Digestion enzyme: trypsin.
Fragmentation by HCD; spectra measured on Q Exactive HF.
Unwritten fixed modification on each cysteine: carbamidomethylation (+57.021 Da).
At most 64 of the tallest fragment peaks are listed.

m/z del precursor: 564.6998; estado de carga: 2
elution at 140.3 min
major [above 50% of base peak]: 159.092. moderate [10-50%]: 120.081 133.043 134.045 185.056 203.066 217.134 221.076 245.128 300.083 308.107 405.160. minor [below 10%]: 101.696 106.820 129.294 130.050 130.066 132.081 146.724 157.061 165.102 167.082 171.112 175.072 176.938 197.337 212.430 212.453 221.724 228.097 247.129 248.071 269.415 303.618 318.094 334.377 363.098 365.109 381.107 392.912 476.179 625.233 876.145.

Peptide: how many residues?
Peptide length = 9 residues.

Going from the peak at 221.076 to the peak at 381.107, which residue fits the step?
The residue mass of cysteine (C) with carbamidomethylation is 160.031, which matches the gap of 160.031.

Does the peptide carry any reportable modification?
None to report.

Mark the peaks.
120.08 immonium F | 133.04 immonium C(cam) | 134.05 y1 | 159.09 immonium W | 175.07 a2 | 185.06 b2-H2O | 203.07 b2 | 217.13 internal-PF-CO | 221.08 y2 | 245.13 internal-PF | 248.07 internal-CS | 300.08 b3-H2O | 308.11 internal-FC | 318.09 b3 | 363.10 y3-H2O | 381.11 y3 | 405.16 internal-PFC | 625.23 y5

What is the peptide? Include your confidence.
DSDWPFCSD
Estimated confidence: near certain

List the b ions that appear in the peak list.
b2 and b3.